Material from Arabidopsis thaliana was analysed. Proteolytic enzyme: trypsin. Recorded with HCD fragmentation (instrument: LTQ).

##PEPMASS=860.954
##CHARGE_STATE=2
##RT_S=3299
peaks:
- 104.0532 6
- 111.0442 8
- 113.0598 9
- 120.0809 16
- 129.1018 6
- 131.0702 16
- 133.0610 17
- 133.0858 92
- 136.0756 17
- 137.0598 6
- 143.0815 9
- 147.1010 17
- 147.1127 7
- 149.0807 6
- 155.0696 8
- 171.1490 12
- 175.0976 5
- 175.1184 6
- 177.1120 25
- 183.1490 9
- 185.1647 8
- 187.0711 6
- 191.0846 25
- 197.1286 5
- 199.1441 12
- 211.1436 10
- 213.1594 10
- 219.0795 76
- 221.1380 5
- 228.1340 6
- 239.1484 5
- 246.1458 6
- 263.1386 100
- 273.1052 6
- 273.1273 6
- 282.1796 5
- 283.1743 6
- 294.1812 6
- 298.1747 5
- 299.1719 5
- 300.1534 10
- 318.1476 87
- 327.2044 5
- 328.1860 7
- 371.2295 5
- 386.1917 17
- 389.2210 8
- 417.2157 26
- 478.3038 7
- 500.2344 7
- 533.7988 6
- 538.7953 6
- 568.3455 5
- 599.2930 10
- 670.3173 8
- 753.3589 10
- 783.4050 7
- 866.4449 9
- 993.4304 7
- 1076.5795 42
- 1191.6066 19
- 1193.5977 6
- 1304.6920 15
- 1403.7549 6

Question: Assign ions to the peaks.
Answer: [(318.1476, "b3+"), (219.0795, "b2+"), (1076.5795, "y9+"), (417.2157, "b4+"), (191.0846, "a2+"), (1191.6066, "y10+"), (120.0809, "F immonium"), (1304.6920, "y11+"), (300.1534, "internal DAL"), (753.3589, "y6+"), (866.4449, "y7+"), (670.3173, "internal PILC(+57.02)DA"), (389.2210, "a4+"), (147.1127, "y1+"), (328.1860, "internal VLD"), (478.3038, "y4+"), (104.0532, "M immonium"), (538.7953, "y9++"), (1403.7549, "y12+"), (129.1018, "y1-H2O+"), (294.1812, "y2+")]

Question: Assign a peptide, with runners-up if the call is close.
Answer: SMVVLDPILC(+57.02)DALFK
Estimated probability: 99%

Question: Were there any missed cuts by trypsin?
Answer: None were missed.

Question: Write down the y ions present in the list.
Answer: y1, y2, y4, y6, y7, y9, y10, y11 and y12.